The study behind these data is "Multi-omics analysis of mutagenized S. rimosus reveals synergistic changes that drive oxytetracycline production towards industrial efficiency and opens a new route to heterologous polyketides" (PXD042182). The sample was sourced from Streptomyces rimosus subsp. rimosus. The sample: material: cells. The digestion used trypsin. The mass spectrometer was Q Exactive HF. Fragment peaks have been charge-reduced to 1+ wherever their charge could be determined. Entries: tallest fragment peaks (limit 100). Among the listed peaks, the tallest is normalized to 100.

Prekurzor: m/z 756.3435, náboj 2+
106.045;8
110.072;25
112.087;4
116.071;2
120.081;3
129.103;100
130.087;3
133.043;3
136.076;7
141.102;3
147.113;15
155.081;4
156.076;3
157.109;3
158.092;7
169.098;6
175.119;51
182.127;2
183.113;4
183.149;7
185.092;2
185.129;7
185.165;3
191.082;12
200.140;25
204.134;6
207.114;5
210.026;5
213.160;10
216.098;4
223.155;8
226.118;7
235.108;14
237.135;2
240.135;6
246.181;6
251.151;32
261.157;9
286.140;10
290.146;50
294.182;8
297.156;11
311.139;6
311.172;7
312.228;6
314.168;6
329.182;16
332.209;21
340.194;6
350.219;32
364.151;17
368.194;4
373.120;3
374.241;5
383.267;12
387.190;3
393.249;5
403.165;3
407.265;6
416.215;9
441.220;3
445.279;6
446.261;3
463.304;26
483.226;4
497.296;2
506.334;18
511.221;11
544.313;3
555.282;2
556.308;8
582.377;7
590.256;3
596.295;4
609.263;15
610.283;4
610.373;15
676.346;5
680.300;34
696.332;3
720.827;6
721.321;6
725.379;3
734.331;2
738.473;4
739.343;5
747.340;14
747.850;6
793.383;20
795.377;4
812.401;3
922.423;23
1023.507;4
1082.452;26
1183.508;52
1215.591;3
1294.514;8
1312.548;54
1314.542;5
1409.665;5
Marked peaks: 175.119 y_1 +R, 290.146 y_2 +D, 609.263 y_5 +GFD, 680.300 y_6 +A, 793.383 y_7 +L, 922.423 y_8 +E, 1082.452 y_9 +C(+57.02), 1183.508 y_10 +T, 1312.548 y_11 +E, 720.827 y_12^2+ +K, 200.140 b_2 +AK, 329.182 b_3 +E, 590.256 b_5 +TC(+57.02), 157.109 y_1-18, 158.092 y_1-17, 182.127 b_2-18, 183.113 b_2-17, 311.172 b_3-18, 747.340 p-18^2+, 403.165 int. C(+57.02)EL, 112.087 immonium R-17, 120.081 immonium F, 133.043 immonium C(cam)
Sequence: AKETC(+57.02)ELAGFDDR - 0.99
Modifications: carbamidomethylation on C5
Elemental formula: C62H98N18O24S
Calculated mass: 1510.6722 Da
Mass error: +0.2 ppm
Cleavages seen: 10 of 12
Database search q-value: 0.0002
From protein: Phosphoserine phosphatase 1 (pspA4, A0ABY3Z819)
Position in protein: 65-77
Neutral mass: 1510.672 Da
Residues the ladder does not order: G9-D11